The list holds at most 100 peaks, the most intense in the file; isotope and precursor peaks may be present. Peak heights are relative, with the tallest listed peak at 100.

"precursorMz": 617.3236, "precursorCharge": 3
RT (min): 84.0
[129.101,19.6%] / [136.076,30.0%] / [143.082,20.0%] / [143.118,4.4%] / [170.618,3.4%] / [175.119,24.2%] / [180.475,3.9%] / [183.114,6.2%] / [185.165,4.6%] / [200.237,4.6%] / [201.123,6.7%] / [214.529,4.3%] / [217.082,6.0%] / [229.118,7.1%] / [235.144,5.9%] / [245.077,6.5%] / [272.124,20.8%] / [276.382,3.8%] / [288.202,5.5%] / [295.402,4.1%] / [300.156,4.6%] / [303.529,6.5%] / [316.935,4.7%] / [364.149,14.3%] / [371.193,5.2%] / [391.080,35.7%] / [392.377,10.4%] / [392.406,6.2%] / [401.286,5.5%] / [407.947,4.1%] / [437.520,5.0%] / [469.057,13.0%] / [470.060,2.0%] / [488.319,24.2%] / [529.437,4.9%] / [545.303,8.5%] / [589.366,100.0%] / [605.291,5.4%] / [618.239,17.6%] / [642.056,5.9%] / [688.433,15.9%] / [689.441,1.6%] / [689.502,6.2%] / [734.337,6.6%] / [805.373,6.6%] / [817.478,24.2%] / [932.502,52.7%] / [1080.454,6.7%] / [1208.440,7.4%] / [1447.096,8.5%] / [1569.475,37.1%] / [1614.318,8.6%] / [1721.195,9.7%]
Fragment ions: 175.119 y1 | 288.202 y2 | 401.286 y3 | 488.319 y4 | 589.366 y5 | 688.433 y6 | 817.478 y7 | 932.502 y8 | 143.082 b2 | 272.124 b3 | 371.193 b4 | 734.337 b7 | 805.373 b8 | 183.114 internal VT-H2O | 201.123 internal VT | 217.082 internal DE-CO | 229.118 internal EV | 245.077 internal DE | 300.156 internal AEV | 364.149 internal YEA | 136.076 imm Y | 689.441 y6 isotope
Assignment: AAEVYEAAIDEVTSILR (prob. 99%)
Mods: none; Elemental formula: C81H132N20O29; Theoretical neutral mass: 1848.9469 Da; Precursor error: +1.1 ppm; Explained intensity: 59%; Bonds covered: 13 of 16; Species: Schistosoma mansoni; Precursor neutral mass: 1848.949 Da; Residues the ladder does not order: Y5-A7

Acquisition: Derived from Schistosoma mansoni. Sample details: material: esophageal fragment; time: adult, 45 days after mouse infection. The sample was digested using trypsin.